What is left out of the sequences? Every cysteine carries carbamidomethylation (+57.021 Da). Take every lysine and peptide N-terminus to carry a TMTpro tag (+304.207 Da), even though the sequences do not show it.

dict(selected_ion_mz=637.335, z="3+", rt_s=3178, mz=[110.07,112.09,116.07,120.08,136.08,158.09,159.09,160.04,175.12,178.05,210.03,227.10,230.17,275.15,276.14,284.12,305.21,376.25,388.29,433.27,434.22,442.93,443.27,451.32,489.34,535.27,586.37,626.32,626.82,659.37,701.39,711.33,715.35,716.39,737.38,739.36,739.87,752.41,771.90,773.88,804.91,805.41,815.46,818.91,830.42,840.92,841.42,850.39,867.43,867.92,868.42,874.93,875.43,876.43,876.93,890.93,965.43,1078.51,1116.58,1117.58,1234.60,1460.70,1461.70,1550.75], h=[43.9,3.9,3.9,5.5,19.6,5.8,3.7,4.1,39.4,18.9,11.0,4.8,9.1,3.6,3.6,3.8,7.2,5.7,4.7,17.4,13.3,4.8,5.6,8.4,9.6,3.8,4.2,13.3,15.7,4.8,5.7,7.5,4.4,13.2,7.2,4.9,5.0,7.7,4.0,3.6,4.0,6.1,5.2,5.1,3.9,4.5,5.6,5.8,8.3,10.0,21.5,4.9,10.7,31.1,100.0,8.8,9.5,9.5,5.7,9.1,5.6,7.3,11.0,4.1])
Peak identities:
| m/z | ion |
|---|---|
| 175.12 | y1 |
| 136.08 | imm(Y) |
| 433.27 | b2 |
| 626.82 | y10++ 13C |
| 626.32 | y10++ |
| 434.22 | y6++ |
| 716.39 | b5 |
| 1461.70 | y12-NH3 13C |
| 965.43 | y7-NH3 |
| 1078.51 | y8-NH3 |
| 867.43 | y6 |
| 711.33 | y5 |
| 1460.70 | y12-NH3 |
| 305.21 | intact tag |
| 737.38 | b11++ |
| 850.39 | y6-NH3 |
| 158.09 | y1-NH3 |
| 1234.60 | y10-NH3 |
| 815.46 | b6 |
| 818.91 | b12++ |
| 739.87 | y12++ 13C |
| 739.36 | y12++ |
| 659.37 | b4 |
| 112.09 | imm(R-NH3) |
| 284.12 | int PEG |
Best hit: GAPEGVIDRCNYVR (0.99)
Monoisotopic mass: 1908.9801 Da; Explained intensity: 38%; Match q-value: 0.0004; From protein: Sarcoplasmic/endoplasmic reticulum calcium ATPase 1 (Atp2a1, Q8R429); Location: 516-529; Neutral mass: 1908.983 Da

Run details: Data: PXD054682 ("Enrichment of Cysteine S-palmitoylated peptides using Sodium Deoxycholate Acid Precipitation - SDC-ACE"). Organisms in this study: Acyrthosiphon pisum and Mus musculus. Experimental condition: material: tissue membrane protein fraction (pooled TMT mix of six tissues); tmt channels: kidney, heart, brain, liver, brown adipose tissue, white adipose tissue (2 replicates each), tissue mixture; extract: SDC-ACE enriched de-palmitoylated peptides; method: TMTpro labelling, high pH RP fractionation, Orbitrap Exploris 480, HCD; fraction: high pH fraction 04. Protease used: trypsin. Fragmentation was done with HCD.